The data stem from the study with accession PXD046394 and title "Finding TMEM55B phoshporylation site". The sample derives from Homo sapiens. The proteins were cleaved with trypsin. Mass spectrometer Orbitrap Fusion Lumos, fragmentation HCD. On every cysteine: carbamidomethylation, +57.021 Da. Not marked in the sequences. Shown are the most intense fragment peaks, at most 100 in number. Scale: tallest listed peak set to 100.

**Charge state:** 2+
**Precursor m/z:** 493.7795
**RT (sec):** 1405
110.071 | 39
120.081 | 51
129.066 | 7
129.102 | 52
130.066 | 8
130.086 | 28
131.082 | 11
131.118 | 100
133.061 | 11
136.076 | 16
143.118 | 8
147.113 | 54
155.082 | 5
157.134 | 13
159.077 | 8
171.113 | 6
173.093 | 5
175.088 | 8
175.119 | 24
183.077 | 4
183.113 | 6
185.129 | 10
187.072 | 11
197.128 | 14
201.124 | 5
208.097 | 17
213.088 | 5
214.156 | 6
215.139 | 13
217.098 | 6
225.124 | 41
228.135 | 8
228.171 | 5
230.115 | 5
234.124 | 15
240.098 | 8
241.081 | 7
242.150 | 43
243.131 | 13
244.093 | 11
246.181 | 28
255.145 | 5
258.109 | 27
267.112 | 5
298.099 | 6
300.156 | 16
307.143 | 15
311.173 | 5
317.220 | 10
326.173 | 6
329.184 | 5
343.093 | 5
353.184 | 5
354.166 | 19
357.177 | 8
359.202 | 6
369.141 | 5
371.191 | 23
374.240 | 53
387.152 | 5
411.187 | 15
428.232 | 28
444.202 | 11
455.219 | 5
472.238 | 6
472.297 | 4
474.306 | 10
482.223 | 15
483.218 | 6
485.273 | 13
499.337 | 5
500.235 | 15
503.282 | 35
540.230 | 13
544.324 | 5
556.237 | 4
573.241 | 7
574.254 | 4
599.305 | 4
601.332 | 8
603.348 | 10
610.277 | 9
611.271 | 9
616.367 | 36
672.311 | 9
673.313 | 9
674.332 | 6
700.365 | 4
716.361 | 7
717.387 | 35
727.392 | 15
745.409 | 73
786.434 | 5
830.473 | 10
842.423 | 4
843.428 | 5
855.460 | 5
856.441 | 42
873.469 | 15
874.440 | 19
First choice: LQELEGAVK [near certain]
Elemental formula: C43H75N11O15
Theoretical neutral mass: 985.5444 Da
Precursor error: +0.0 ppm
Explained intensity: 46%
Bonds covered: 8 of 8
Precursor neutral mass: 985.544 Da
Residues the ladder does not order: none
What each peak is: 147.113 -> y1+ | 246.181 -> y2+ | 317.220 -> y3+ | 374.240 -> y4+ | 503.282 -> y5+ | 616.367 -> y6+ | 745.409 -> y7+ | 873.469 -> y8+ | 242.150 -> b2+ | 371.191 -> b3+ | 129.102 -> y1-H2O+ | 130.086 -> y1-NH3+ | 228.171 -> y2-H2O+ | 727.392 -> y7-H2O+ | 855.460 -> y8-H2O+ | 856.441 -> y8-NH3+ | 428.232 -> y8-H2O++ | 225.124 -> b2-NH3+ | 353.184 -> b3-H2O+ | 354.166 -> b3-NH3+ | 214.156 -> a2+ | 228.135 -> internal GAV | 240.098 -> internal EGA-H2O | 258.109 -> internal EGA | 300.156 -> internal LEG | 357.177 -> internal EGAV | 500.235 -> internal QELE
Another precursor seems to contribute: NFDQEGLVEHCK (3+), giving 307.143 -> y2+ | 444.202 -> y3+ | 573.241 -> y4+ | 672.311 -> y5+ | 842.423 -> y7+